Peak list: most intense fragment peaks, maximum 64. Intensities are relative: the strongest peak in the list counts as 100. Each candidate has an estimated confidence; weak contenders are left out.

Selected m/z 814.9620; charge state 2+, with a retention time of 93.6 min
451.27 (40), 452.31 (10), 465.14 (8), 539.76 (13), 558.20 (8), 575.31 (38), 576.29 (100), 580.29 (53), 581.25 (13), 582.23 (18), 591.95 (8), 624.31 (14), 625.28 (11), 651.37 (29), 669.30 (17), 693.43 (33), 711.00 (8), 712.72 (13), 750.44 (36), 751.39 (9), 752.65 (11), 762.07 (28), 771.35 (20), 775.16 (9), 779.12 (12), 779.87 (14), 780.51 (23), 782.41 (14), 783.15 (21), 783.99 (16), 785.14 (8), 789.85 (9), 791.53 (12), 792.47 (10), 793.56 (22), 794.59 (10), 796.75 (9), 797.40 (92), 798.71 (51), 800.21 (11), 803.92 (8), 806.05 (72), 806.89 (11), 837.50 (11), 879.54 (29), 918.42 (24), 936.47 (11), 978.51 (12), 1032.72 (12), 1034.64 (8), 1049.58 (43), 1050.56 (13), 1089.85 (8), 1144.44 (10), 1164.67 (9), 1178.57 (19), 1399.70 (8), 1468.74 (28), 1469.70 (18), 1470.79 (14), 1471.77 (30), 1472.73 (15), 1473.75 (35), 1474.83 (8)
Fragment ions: {"451.27": "y1", "693.43": "y3", "792.47": "y4", "879.54": "y5", "978.51": "y6", "1164.67": "y8", "465.14": "b1", "651.37": "b3", "750.44": "b4", "837.50": "b5", "936.47": "b6", "1178.57": "b8", "918.42": "b6-H2O", "580.29": "b2 or y2", "1049.58": "y7 or b7", "806.05": "prec-H2O²⁺", "452.31": "y1 iso1", "751.39": "b4 iso1"}
Best candidate: [TMTpro]-C[Carbamidomethyl]DAVSVLEK[TMTpro]
Certainty: firm
PTMs: a TMTpro tag on the N-terminus, carbamidomethylation on C1 and a TMTpro tag on K9; Precursor error: -0.4 ppm; Bonds covered: 6 of 8; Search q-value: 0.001; Protein: Cytoplasmic dynein 1 light intermediate chain 2 (DYNC1LI2, O43237); Protein positions: 234-242; Observed mass: 1627.909 Da; Order not fixed by the main ion series: D2-A3, L7-E8

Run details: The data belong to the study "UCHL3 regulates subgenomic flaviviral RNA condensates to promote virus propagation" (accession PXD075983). Sample origin: Homo sapiens. Proteins were digested with trypsin. Peptides were fragmented with CID and the spectra were recorded on Q Exactive HF. Fragments were measured at unit resolution, so match them within 0.5 m/z.